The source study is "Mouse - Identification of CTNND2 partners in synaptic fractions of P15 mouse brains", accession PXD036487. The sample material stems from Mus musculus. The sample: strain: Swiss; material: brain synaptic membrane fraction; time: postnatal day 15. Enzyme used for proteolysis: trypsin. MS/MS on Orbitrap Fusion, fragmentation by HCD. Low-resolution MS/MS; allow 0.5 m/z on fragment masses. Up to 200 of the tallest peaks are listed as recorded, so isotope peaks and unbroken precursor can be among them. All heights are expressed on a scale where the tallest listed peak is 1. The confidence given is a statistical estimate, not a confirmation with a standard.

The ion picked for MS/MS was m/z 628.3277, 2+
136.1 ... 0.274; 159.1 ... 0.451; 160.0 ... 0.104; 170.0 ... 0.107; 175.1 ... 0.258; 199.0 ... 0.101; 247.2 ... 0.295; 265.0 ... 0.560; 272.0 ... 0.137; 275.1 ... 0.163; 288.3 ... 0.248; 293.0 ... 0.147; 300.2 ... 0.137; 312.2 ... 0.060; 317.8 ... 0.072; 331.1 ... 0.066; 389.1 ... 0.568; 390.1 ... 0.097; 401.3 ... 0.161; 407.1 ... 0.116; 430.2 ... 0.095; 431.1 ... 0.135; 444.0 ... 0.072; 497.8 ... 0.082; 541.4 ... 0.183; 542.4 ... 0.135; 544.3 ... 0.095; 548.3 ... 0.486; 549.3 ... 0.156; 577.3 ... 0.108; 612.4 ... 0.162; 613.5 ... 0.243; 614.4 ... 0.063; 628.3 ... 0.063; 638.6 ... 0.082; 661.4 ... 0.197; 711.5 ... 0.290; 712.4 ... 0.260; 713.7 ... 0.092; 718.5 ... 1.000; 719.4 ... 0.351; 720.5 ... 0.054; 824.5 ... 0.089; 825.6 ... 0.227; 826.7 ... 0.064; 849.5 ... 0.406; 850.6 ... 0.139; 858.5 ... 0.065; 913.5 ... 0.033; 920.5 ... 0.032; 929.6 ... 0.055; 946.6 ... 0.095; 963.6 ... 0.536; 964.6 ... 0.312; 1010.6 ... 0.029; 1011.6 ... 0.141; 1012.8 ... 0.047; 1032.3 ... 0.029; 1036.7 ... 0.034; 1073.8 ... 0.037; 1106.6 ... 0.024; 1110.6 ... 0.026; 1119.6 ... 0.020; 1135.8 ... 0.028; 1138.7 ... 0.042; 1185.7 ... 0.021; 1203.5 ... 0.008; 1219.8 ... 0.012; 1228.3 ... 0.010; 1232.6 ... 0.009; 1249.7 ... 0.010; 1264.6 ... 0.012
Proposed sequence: EYNMGLFILR
Reliability: confident
Chemical formula: C58H90N14O15S
Monoisotopic mass: 1254.6431 Da
Precursor mass error: -1.8 ppm
Matched intensity: 56%
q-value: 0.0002
Protein match: Membrane-associated guanylate kinase, WW and PDZ domain-containing protein 3 (Magi3, Q9EQJ9)
Position in protein: 1041-1050
Measured neutral mass: 1254.641 Da
Stretches of unproven order: E1-Y2
Marked peaks:
  718.5 y6
  389.1 b3-H2O
  265.0 a2
  963.6 y8
  548.3 y4
  849.5 y7
  719.4 y6 isotope
  964.6 y8 isotope
  136.1 immonium Y
  175.1 y1
  288.3 y2
  661.4 y5
  275.1 b2-H2O
  401.3 y3
  549.3 y4 isotope
  293.0 b2
  850.6 y7 isotope
  407.1 b3
  577.3 b5-H2O
  946.6 y8-NH3